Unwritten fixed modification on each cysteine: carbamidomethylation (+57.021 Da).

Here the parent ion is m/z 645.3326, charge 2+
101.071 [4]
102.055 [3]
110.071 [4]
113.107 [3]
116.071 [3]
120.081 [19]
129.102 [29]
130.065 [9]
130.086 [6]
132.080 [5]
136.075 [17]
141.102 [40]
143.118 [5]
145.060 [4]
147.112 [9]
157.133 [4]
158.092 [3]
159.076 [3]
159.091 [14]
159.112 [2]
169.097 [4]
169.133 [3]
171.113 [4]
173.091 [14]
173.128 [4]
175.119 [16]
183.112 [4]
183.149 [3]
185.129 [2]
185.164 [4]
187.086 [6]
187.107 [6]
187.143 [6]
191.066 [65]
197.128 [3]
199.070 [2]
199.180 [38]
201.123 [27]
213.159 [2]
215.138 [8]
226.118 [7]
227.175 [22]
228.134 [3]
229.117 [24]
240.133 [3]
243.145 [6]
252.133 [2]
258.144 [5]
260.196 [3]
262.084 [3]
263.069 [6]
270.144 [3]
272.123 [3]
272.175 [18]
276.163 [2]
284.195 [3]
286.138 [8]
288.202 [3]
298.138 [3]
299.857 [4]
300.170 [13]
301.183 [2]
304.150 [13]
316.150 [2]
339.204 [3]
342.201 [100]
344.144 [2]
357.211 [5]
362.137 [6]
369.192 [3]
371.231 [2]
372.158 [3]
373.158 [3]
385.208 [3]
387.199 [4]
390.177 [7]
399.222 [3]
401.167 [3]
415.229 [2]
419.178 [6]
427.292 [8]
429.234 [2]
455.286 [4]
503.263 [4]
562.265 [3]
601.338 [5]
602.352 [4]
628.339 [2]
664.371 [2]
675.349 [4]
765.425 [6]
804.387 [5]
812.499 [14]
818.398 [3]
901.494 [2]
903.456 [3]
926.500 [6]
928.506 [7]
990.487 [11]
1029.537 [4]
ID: IWSVELM(+15.99)NKPG [high, 90%]
Mods: oxidation on M7
Calculated monoisotopic mass: 1288.6486 Da
Explained intensity: 12%
Bond coverage: 8 of 10
Peptide ends: one end was not made by the enzyme
Order taken from the database: I1-W2, P10-G11
Peak identities: y2+ 173.091; y3+ 301.183; y4+ 415.229; y5+ 562.265; y6+ 675.349; y7+ 804.387; y8+ 903.456; y9+ 990.487; b2+ 300.170; b3+ 387.199; b3-H2O+ 369.192; a2+ 272.175; imm E 102.055; imm W 159.091

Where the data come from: Recorded for this sample: organism: Homo sapiens; material: dental calculus; extract: EDTA demineralization, FASP tryptic digest. Enzyme used for proteolysis: trypsin. The instrument used was Q Exactive HF.